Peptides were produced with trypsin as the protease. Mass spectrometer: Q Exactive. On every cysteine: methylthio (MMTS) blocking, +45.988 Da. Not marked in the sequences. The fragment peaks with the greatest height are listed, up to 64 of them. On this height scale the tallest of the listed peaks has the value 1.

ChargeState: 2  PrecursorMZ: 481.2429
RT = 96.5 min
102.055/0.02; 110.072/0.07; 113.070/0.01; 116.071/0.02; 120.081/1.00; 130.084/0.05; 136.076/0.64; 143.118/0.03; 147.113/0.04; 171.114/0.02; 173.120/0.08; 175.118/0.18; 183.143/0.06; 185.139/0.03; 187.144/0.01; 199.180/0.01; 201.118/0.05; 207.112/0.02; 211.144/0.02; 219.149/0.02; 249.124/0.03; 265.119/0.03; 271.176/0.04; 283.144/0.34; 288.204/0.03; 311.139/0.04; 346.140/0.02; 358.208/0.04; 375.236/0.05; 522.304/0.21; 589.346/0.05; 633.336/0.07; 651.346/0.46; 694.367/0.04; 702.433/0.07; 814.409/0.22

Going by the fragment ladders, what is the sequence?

The precursor sits at m/z 481.2429 with charge 2+, so the neutral mass is 960.471 Da.

In the y series, reading runs from the C-terminus and begins at water plus a proton (19.018):
y1 175.118: +156.100 = R
y2 288.204: +113.086 = L/I
y3 375.236: +87.032 = S
y4 522.304: +147.068 = F
y5 651.346: +129.042 = E
y6 814.409: +163.063 = Y
From the final y ion to the whole peptide (MH+): 147.07 = F

Matched peptide: FYEFSLR. Calculated mass: 960.471 Da. The steps do not tell L from I, so the letters chosen there are not shown by the ladders.

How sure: 0.99
Peak annotations: 175.118 = y1, 288.204 = y2, 375.236 = y3, 522.304 = y4, 651.346 = y5, 814.409 = y6, 311.139 = b2, 271.176 = y2-NH3, 358.208 = y3-NH3, 633.336 = y5-H2O, 283.144 = a2, 102.055 = imm(E), 120.081 = imm(F), 136.076 = imm(Y)